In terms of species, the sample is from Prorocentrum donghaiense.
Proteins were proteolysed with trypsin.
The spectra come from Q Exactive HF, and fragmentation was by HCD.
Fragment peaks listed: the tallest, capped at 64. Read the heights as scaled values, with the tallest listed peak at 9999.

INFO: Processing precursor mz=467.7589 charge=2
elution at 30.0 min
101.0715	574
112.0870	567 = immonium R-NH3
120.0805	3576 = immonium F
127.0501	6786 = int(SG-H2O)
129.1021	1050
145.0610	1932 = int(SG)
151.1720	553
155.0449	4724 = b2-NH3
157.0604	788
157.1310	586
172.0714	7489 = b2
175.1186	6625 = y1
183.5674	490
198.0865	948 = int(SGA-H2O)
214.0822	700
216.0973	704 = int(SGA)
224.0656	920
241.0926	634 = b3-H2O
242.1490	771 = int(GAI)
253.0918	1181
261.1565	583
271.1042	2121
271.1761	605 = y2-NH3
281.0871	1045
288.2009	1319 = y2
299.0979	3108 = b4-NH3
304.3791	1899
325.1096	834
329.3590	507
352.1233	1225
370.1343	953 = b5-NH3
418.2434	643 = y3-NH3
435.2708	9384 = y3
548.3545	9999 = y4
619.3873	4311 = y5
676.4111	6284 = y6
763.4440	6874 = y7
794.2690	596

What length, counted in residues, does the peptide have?
Residues: 9.

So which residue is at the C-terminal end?
Arginine, R.

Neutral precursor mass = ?
It is 933.503 Da, since (m/z − 1.00728) × 2 gives that value.

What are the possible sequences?
GNSGAIFLR 99%